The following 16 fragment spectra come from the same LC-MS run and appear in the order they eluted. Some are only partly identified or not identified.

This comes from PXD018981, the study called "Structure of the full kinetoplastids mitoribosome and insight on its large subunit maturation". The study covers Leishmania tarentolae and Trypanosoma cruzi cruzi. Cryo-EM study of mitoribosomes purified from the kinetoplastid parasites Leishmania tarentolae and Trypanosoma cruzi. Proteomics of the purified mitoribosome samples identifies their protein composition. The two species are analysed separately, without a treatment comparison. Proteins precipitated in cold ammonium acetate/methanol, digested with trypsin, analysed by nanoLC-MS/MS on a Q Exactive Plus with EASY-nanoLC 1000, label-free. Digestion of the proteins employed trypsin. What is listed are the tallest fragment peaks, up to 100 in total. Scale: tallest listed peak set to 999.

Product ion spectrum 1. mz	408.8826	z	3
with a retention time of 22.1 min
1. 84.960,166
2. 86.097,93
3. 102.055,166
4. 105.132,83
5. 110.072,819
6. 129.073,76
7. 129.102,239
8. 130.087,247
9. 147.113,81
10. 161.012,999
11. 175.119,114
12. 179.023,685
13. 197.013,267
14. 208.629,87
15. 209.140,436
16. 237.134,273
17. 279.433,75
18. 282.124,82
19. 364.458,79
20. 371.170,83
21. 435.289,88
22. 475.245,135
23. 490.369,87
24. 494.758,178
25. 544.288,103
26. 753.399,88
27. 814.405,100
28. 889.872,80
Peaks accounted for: imm(H) = 110.072; a2 = 209.140; b2 = 237.134; y1-NH3 = 130.087; y1-H2O = 129.102; y8(2+) = 494.758; imm(E) = 102.055; b8(2+) = 475.245; y9(2+) = 544.288; imm(L/I) = 86.097; y1 = 147.113
Proposed peptides:
#1 HVEALRENEK - 0.90

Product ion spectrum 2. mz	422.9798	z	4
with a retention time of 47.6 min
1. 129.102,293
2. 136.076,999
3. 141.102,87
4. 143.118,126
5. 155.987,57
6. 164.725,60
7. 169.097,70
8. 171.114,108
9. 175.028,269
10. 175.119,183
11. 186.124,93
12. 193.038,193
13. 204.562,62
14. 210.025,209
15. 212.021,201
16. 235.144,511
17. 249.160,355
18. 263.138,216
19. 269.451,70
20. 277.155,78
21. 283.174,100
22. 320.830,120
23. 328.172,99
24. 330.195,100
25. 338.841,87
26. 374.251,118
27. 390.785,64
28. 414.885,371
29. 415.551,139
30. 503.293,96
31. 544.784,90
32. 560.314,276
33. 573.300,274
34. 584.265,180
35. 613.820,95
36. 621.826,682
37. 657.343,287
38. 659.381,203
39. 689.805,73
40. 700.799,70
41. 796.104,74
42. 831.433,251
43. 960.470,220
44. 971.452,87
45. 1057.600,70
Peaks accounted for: imm(Y) = 136.076; y12(2+) = 621.826; internal-YV-CO = 235.144; y12(3+) = 414.885; a2 = 249.160; y13(2+) = 657.343; y5 = 560.314; y11(2+) = 573.300; y8 = 831.433; y9 = 960.470; internal-YV = 263.138; y6 = 659.381; y1 = 175.119; internal-PGKEGD = 584.265; internal-VA-CO = 143.118; y9(3+) = 320.830; y3 = 374.251; internal-VA = 171.114; internal-PGK = 283.174; y6(2+) = 330.195; y4 = 503.293; internal-GK = 186.124; y10(2+) = 544.784; internal-AP-CO = 141.102; b2 = 277.155; internal-AP = 169.097
Proposed peptides:
#1 IYVAPGKEGDVGEAKR - 0.99

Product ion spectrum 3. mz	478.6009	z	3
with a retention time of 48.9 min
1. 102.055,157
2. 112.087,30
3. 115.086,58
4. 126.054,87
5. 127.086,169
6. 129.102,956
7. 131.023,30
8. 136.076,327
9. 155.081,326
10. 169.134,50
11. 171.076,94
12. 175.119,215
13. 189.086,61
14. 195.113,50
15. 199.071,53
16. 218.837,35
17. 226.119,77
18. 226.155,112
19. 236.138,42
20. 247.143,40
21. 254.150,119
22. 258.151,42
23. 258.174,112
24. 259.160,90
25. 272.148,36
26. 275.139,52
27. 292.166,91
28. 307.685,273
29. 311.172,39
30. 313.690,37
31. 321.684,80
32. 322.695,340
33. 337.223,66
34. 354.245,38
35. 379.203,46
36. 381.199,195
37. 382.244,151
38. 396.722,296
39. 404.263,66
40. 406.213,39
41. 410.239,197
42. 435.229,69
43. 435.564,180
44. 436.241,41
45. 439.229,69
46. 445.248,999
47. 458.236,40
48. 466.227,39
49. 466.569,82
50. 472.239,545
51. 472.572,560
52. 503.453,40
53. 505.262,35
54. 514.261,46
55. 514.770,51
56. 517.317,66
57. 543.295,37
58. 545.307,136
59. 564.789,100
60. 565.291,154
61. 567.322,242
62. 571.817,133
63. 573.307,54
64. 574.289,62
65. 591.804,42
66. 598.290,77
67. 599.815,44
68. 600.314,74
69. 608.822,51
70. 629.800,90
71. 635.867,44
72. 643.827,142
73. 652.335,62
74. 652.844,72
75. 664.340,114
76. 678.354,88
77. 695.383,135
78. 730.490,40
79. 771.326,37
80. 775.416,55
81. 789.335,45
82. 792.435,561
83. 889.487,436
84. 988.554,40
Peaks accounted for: y7(2+) = 445.248; y1-H2O = 129.102; y6 = 792.435; y7 = 889.487; imm(Y) = 136.076; y6(2+) = 396.722; y4 = 567.322; internal-KGPV = 382.244; b5 = 545.307; y5 = 695.383; y10(2+) = 571.817; internal-GPV = 254.150; b2 = 292.166; y5-NH3 = 678.354; b6(2+) = 321.684; y3 = 404.263; y6-NH3 = 775.416; b2-NH3 = 275.139; y11(2+) = 635.867; y7-H2O(2+) = 436.241; y8 = 988.554; imm(R-NH3) = 112.087
Proposed peptides:
#1 YKGPVPPQYTRK - 0.99

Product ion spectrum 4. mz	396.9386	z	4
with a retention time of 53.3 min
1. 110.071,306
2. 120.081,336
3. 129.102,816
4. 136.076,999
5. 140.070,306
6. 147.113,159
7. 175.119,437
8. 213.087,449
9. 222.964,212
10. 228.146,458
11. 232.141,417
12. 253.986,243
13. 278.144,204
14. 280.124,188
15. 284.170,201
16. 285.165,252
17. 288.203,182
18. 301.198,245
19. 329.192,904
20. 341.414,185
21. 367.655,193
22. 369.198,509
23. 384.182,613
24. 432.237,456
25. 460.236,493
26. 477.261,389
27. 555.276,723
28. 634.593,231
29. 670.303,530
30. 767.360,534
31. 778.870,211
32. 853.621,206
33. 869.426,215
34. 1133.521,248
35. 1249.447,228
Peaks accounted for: b3 = 329.192; y4 = 555.276; y6(2+) = 384.182; y6 = 767.360; y5 = 670.303; y3 = 369.198; b4 = 460.236; b2 = 228.146; a4 = 432.237; internal-PD = 213.087; y1 = 175.119; y2 = 232.141; imm(H) = 110.071; a3 = 301.198; y4(2+) = 278.144
Proposed peptides:
#1 RATMQETPDWHGR - 0.99

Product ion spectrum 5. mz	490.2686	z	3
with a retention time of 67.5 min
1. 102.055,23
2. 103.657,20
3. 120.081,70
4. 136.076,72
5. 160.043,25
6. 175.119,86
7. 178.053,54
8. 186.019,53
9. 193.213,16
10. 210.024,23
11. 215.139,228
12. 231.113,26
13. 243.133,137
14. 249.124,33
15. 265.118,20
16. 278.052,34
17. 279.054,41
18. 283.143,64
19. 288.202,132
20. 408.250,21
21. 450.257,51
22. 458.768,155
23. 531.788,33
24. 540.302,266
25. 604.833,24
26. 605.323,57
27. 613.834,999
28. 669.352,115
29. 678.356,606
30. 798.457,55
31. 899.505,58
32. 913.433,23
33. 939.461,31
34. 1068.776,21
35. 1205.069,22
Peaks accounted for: y10(2+) = 613.834; y11(2+) = 678.356; y9(2+) = 540.302; a2 = 215.139; y8(2+) = 458.768; b2 = 243.133; y2 = 288.202; y11-H2O(2+) = 669.352; y1 = 175.119; imm(Y) = 136.076; imm(F) = 120.081; y8-NH3 = 899.505; y10-NH3(2+) = 605.323; y7-NH3 = 798.457; y8-NH3(2+) = 450.257; y9-NH3(2+) = 531.788; y10-H2O(2+) = 604.833; imm(E) = 102.055; internal-YT = 265.118
Proposed peptides:
#1 IEFYTGGKRELR - 0.99

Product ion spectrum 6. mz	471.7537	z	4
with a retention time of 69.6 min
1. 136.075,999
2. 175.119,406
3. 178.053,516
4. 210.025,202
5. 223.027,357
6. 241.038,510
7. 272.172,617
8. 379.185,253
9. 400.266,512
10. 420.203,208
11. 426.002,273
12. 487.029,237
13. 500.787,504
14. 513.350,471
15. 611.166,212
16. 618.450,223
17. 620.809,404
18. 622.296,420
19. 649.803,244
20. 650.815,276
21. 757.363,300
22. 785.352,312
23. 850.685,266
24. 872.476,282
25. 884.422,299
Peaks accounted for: imm(Y) = 136.075; y2 = 272.172; y3 = 400.266; y8(2+) = 500.787; y4 = 513.350; b6 = 622.296; y1 = 175.119; b11(2+) = 620.809; b7 = 785.352; a7 = 757.363; b8 = 884.422; y7 = 872.476
Proposed peptides:
#1 SGRYGTYVKNNMLKPR - 0.99

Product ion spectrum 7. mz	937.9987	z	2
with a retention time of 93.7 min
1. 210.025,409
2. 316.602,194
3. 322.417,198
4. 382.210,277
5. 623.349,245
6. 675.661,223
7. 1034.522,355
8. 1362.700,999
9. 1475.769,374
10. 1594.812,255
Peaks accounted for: y14 = 1362.700; y15 = 1475.769; y10 = 1034.522; b5-H2O = 382.210; b8-H2O = 623.349
Proposed peptides:
#1 GLGTALGASLSSTANKAEAR - 0.60
#2 none of these - 0.40

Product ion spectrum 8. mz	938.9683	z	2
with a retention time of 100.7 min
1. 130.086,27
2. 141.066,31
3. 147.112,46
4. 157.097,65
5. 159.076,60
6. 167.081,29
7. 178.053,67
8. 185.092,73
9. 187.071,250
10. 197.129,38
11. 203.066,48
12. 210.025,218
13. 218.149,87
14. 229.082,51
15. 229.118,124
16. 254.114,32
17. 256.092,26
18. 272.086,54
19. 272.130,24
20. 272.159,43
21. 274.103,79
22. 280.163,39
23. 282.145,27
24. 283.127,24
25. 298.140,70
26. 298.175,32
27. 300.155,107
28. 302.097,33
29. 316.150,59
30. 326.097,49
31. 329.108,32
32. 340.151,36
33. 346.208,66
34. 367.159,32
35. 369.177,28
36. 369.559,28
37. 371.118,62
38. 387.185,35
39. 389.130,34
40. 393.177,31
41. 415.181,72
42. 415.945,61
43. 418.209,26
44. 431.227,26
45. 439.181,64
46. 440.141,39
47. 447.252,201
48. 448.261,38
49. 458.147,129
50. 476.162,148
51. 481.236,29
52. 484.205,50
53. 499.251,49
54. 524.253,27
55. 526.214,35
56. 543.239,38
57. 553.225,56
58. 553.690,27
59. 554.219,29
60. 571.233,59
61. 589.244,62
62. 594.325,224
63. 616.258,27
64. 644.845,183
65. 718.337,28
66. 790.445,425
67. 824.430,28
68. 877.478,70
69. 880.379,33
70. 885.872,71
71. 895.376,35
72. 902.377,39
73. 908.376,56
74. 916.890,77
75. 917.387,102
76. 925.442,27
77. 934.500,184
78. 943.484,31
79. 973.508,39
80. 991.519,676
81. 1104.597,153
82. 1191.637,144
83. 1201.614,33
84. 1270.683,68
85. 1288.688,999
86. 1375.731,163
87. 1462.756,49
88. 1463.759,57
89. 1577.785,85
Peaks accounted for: y13 = 1288.688; y10 = 991.519; y7 = 790.445; b2 = 187.071; y5 = 594.325; y4 = 447.252; y9 = 934.500; y13(2+) = 644.845; y14 = 1375.731; y11 = 1104.597; y12 = 1191.637; internal-ID = 229.118; b3 = 300.155; y2 = 218.149; y16 = 1577.785; internal-SP = 185.092; b4 = 415.181; y8 = 877.478; internal-IDS-H2O = 298.140; y13-H2O = 1270.683; y3 = 346.208; internal-SP-CO = 157.097; b6 = 589.244; a2 = 159.076; internal-IDS = 316.150; b6-H2O = 571.233; y15 13C = 1463.759; b5-H2O = 484.205; y15 = 1462.756; internal-PSLGGS = 499.251; internal-DS = 203.066; y1 = 147.112; a3 = 272.159; y10-H2O = 973.508; internal-PSL-H2O = 280.163; internal-PV = 197.129; a4 = 387.185; internal-PSL = 298.175; internal-SP-H2O = 167.081; y1-NH3 = 130.086; b3-H2O = 282.145; internal-SPVF = 431.227
Proposed peptides:
#1 GEIDSSPSLGGSPVFTQAK - 0.99

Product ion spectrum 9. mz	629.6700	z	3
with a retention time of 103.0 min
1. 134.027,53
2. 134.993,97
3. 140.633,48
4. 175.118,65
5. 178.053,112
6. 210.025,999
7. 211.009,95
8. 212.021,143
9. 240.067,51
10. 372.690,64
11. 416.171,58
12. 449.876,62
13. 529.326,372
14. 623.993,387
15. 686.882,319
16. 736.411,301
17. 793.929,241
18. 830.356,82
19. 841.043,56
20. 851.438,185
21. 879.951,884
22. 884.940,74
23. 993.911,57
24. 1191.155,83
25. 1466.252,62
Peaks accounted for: y17(2+) = 879.951; parent-NH3(3+) = 623.993; y10(2+) = 529.326; y13(2+) = 686.882; y14(2+) = 736.411; y15(2+) = 793.929; y16(2+) = 851.438; b8 = 830.356; y1 = 175.118; b4 = 416.171
Proposed peptides:
#1 KGDDVEADLSGRLVSAVR - 0.90

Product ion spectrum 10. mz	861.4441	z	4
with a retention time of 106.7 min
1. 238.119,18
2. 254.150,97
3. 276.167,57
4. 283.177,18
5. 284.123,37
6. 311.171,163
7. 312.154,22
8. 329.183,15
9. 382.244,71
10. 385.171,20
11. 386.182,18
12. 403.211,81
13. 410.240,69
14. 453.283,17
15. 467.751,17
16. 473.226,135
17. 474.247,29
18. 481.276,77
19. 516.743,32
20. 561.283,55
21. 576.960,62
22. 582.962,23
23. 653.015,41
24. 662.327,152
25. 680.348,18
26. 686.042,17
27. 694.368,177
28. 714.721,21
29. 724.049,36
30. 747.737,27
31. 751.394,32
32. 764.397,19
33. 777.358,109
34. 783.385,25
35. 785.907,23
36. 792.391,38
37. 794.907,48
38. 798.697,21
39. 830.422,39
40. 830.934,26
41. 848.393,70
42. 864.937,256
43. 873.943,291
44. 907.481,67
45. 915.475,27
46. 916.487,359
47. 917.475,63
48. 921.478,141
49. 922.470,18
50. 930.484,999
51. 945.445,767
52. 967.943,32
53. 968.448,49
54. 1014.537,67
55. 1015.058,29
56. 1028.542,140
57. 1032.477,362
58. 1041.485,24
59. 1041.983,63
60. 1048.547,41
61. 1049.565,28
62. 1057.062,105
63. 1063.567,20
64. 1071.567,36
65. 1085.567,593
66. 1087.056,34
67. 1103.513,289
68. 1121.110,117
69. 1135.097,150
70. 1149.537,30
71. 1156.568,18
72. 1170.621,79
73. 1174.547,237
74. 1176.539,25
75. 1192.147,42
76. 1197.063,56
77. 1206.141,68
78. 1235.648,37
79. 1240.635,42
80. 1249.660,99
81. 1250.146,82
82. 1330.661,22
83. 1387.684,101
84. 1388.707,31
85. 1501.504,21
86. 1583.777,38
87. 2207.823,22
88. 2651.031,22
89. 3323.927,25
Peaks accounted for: b18(2+) = 930.484; y9 = 945.445; b22(2+) = 1085.567; y10 = 1032.477; b17(2+) = 873.943; y11 = 1103.513; b17-H2O(2+) = 864.937; y12 = 1174.547; b12(2+) = 694.368; internal-PVGG = 311.171; y6 = 662.327; b23(2+) = 1135.097; b18-H2O(2+) = 921.478; b20(2+) = 1028.542; y9(2+) = 473.226; y7 = 777.358; b21(2+) = 1057.062; y15 = 1387.684; b26(2+) = 1249.660; internal-PVG = 254.150; y3 = 403.211; b24(2+) = 1170.621; internal-PVGGVA = 481.276; y8 = 848.393; internal-PVGGV = 410.240; b25(2+) = 1206.141; y5 = 561.283; b15(2+) = 794.907; b26-H2O(2+) = 1240.635; b19(3+) = 653.015; b21-NH3(2+) = 1048.547; b16(2+) = 830.422; y17(2+) = 792.391; y17 = 1583.777; internal-PAD = 284.123; b22(3+) = 724.049; y10(2+) = 516.743; b14(2+) = 751.394; y4 = 474.247; y17-H2O(2+) = 783.385; b15-H2O(2+) = 785.907; b17(3+) = 582.962; y14 = 1330.661; internal-PADT = 385.171; y3-NH3 = 386.182; b20(3+) = 686.042; internal-VAAS = 329.183
Proposed peptides:
#1 AIFRRPTLSETDGGSASIPVGGVAASPADTSAPMR - 0.99

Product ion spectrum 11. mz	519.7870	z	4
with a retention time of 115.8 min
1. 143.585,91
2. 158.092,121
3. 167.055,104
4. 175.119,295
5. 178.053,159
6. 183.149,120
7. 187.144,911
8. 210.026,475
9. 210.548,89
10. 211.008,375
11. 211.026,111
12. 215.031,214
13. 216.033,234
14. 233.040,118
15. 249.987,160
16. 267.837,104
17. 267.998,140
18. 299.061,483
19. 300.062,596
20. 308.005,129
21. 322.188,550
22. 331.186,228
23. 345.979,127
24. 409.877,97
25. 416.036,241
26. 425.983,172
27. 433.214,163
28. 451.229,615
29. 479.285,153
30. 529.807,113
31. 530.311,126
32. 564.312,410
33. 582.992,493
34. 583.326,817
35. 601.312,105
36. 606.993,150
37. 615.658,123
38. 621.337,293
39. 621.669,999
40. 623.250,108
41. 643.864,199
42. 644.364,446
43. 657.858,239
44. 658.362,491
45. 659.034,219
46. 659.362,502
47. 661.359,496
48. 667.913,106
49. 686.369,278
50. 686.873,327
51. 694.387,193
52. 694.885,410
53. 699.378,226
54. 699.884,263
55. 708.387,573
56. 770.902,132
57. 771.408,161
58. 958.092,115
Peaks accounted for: a2 = 187.144; y14(3+) 13C = 583.326; y3 = 451.229; b12(2+) = 708.387; y2 = 322.188; y5 = 661.359; y14(3+) = 582.992; y4 = 564.312; y1 = 175.119; y15(3+) = 621.337; b12-H2O(2+) 13C = 699.884; b11(2+) = 657.858; y5(2+) = 331.186; b12-H2O(2+) = 699.378; y16(3+) = 659.034; y3-H2O = 433.214; internal-YRPL = 530.311; y1-NH3 = 158.092
Proposed peptides:
#1 TLDVREYRPLATPIEFR - 0.99

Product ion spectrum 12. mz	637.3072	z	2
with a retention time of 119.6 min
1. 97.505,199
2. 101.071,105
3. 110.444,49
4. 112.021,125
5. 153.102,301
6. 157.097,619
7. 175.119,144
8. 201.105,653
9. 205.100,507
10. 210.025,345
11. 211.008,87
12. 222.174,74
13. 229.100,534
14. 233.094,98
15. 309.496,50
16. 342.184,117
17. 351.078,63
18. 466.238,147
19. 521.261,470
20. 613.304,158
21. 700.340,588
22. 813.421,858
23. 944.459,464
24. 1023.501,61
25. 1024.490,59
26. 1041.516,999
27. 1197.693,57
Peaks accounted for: y8 = 1041.516; y6 = 813.421; internal-MP-CO = 201.105; y5 = 700.340; internal-MP = 229.100; a2 = 205.100; y8(2+) = 521.261; y7 = 944.459; y4 = 613.304; y3 = 466.238; y1 = 175.119; internal-PML = 342.184; imm(Q) = 101.071; b2 = 233.094; y8-H2O = 1023.501; y8-NH3 = 1024.490
Proposed peptides:
#1 TMPMLSFYQR - 0.99

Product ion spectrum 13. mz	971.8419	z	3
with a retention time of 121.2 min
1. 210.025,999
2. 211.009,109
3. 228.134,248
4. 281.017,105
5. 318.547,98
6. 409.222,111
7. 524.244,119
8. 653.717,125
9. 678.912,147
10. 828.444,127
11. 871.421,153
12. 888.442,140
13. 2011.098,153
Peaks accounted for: b2 = 228.134; y7-NH3 = 871.421; y7 = 888.442; b16(2+) = 828.444; y4 = 524.244; y3 = 409.222
Proposed peptides:
#1 LNLTNTEGTKEKLAAAIQEHVQDAYR - 0.60
#2 none of these - 0.40

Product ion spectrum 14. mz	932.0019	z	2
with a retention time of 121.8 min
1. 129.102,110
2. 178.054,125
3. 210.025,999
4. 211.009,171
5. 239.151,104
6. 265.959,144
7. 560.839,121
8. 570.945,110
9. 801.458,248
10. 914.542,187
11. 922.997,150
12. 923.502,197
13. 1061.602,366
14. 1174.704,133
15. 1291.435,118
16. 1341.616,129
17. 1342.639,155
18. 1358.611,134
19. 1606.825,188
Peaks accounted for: y9 = 1061.602; y7 = 801.458; parent-NH3(2+) = 923.502; y14 = 1606.825; y8 = 914.542; parent-H2O(2+) = 922.997; y10 = 1174.704; b2-H2O = 239.151
Proposed peptides:
#1 QKESSELFIIASNLQR - 0.90

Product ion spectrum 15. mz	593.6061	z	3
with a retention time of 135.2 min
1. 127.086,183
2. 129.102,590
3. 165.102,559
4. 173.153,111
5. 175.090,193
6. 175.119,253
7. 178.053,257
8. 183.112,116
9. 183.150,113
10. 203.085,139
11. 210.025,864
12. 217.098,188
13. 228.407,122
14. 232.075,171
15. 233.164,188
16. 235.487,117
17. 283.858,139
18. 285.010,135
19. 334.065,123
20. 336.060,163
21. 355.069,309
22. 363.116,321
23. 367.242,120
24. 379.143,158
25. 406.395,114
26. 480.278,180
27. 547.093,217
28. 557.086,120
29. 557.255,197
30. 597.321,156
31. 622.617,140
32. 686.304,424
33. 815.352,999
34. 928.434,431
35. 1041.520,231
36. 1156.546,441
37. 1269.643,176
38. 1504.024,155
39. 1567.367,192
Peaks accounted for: y6 = 815.352; y9 = 1156.546; y7 = 928.434; y5 = 686.304; internal-C(cam)AM = 363.116; y1 = 175.119; y8 = 1041.520; y4 = 557.255; y10 = 1269.643; b3 = 379.143
Proposed peptides:
#1 FC(cam)AMLDLLEEMNHR - 0.99

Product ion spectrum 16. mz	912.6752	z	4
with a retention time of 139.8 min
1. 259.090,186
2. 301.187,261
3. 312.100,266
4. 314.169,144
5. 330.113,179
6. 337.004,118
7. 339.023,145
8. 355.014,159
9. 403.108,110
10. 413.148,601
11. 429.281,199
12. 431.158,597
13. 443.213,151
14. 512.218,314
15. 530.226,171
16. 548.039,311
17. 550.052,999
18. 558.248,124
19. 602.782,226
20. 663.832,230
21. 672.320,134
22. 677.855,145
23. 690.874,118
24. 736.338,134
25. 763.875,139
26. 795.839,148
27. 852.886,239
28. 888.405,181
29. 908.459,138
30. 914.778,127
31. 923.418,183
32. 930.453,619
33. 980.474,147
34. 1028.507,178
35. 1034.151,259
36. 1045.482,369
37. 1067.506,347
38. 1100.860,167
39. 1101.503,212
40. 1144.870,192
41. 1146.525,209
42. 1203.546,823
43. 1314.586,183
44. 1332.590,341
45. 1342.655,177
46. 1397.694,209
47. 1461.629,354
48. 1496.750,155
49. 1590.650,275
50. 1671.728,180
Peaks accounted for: y12 = 1203.546; y9 = 930.453; b4-H2O = 431.158; y10 = 1045.482; y14 = 1461.629; y13 = 1332.590; y3 = 301.187; y29(3+) = 1034.151; y11 = 1146.525; y4 = 429.281; internal-EE = 259.090; y18(2+) = 923.418; y13-H2O = 1314.586; b3-H2O = 330.113; b5-H2O = 530.226; y31(3+) = 1100.860; internal-LEAE = 443.213; y15(2+) = 795.839; internal-EIA = 314.169; b13-H2O(2+) = 736.338; internal-DGDD = 403.108
Proposed peptides:
#1 ESMTVDDEIARLEAELAALEEEGTDGDDDVKGPK - 0.90